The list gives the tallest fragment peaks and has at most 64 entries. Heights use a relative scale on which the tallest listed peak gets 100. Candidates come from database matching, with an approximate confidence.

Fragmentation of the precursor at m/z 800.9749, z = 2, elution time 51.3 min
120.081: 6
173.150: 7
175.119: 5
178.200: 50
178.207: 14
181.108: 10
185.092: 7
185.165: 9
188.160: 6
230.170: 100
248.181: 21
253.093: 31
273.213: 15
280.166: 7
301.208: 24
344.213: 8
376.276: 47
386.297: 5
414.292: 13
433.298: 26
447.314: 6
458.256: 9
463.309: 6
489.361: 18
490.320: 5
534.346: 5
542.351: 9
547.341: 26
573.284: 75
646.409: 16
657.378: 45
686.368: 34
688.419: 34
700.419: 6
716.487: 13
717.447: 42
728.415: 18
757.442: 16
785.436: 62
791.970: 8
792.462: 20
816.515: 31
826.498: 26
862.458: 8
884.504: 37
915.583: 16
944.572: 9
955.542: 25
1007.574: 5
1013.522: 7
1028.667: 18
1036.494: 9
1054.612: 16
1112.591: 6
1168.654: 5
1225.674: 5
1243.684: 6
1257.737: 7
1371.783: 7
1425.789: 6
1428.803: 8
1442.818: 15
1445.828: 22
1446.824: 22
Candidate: [TMT6plex]-NNDLVVAVNGK[TMT6plex] (99%)
Molecular formula: C64[13C]8H123N17[15N]2O21
Calculated monoisotopic mass: 1599.9350 Da
Precursor error: +0.2 ppm
Share of listed intensity explained: 55%
Bond coverage: 10 of 10
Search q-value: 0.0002
Source protein: Na(+)/H(+) exchange regulatory cofactor NHE-RF3 (Pdzk1, Q9JIL4)
Neutral mass: 1599.935 Da
Annotated peaks: 230.170 tag ion, 344.213 b1, 376.276 y1, 433.298 y2, 458.256 b2, 547.341 y3, 573.284 b3, 646.409 y4, 686.368 b4, 700.419 y5-NH3, 717.447 y5, 757.442 a5, 785.436 b5, 791.970 prec-H2O++, 792.462 prec-NH3++, 816.515 y6, 884.504 b6, 915.583 y7, 955.542 b7, 1028.667 y8, 1054.612 b8, 1168.654 b9, 1225.674 b10, 1257.737 y10

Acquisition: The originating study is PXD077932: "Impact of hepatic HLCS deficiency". Organism: Mus musculus. Experimental condition: run type: fraction series; material: liver; genotype: Hlcs floxed; time: 24 h fasted; tmt mix: eGFP-injected control and iCre-injected Hlcs liver knockout; fraction: 4. enzyme=trypsin. Spectra were acquired by HCD fragmentation; the instrument was Orbitrap Fusion Lumos.